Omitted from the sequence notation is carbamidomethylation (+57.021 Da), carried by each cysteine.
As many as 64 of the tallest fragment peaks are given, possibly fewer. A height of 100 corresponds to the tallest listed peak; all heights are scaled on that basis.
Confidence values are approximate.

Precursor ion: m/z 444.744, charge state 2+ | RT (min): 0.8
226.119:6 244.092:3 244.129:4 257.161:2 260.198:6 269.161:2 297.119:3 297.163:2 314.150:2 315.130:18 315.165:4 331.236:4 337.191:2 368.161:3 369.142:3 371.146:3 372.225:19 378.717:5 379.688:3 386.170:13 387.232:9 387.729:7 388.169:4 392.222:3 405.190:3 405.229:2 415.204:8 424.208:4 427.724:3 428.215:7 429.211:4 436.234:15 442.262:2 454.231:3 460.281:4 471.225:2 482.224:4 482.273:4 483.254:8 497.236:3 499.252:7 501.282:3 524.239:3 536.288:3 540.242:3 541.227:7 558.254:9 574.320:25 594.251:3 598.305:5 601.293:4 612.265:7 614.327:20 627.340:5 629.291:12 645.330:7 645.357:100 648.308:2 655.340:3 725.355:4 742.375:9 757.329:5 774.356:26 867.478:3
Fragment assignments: y2+ at 260.198 | y3+ at 331.236 | y4+ at 460.281 | y5+ at 574.320 | y6+ at 645.357 | y7++ at 387.232 | b2+ at 244.129 | b3+ at 315.165 | b4+ at 429.211 | b5+ at 558.254 | b6+ at 629.291 | b7+ at 742.375 | y4-H2O+ at 442.262 | y6-H2O+ at 627.340 | y7-NH3++ at 378.717 | b2-H2O+ at 226.119 | b5-H2O+ at 540.242 | b5-NH3+ at 541.227 | b6-NH3+ at 612.265 | b7-NH3+ at 725.355 | a6+ at 601.293 | precursor-NH3++ at 436.234 | NE internal at 244.092 | ANE-H2O internal at 297.119 | ANE internal at 315.130 | ANEA internal at 386.170 | NEAL internal at 428.215
Suggested sequence: DKANEALK 99%
PTMs: none
Elemental formula: C37H65N11O14
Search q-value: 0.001
Order taken from the database: none

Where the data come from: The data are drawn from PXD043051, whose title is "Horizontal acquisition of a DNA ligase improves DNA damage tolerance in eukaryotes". Material from Adineta vaga was analysed. Protease used: trypsin. The mass spectrometer was timsTOF Pro.